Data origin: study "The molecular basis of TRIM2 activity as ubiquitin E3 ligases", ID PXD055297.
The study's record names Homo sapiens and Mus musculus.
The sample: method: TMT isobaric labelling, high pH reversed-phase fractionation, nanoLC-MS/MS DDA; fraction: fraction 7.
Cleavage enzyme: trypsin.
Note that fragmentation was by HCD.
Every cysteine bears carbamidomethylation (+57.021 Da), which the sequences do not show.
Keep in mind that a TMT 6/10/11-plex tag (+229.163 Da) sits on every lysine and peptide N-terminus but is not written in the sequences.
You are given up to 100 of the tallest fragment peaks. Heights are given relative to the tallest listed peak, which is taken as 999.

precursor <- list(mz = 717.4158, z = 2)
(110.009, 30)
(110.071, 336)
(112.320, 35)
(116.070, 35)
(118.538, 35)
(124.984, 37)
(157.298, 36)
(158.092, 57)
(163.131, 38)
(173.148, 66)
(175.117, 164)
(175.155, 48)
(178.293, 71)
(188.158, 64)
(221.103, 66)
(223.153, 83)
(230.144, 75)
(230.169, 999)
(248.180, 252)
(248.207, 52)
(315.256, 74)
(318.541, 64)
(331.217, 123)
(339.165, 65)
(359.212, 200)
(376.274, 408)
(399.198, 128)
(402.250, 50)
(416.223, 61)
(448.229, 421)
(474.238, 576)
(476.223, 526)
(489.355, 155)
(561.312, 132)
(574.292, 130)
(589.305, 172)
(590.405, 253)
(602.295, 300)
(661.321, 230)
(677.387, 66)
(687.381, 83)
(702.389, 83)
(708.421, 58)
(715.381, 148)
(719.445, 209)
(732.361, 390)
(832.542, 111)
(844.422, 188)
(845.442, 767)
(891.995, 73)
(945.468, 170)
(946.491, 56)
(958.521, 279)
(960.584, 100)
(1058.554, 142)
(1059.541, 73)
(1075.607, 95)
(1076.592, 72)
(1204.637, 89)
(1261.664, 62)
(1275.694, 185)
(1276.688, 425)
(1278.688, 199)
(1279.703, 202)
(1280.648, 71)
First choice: EDQIETLK
Posterior probability: 0.50
Other contenders: EDQLETLK (0.50)
The sequence fits with Ile and with Leu.
Peaks accounted for for the leading candidate:
- intact tag, 230.169
- a(1), 331.217
- b(1), 359.212
- y(1), 376.274
- b(2), 474.238
- y(2), 489.355
- y(3), 590.405
- b(3), 602.295
- a(4), 687.381
- b(4), 715.381
- y(4), 719.445
- b(5), 844.422
- b(6), 945.468
- y(6), 960.584
- b(7), 1058.554
- y(7), 1075.607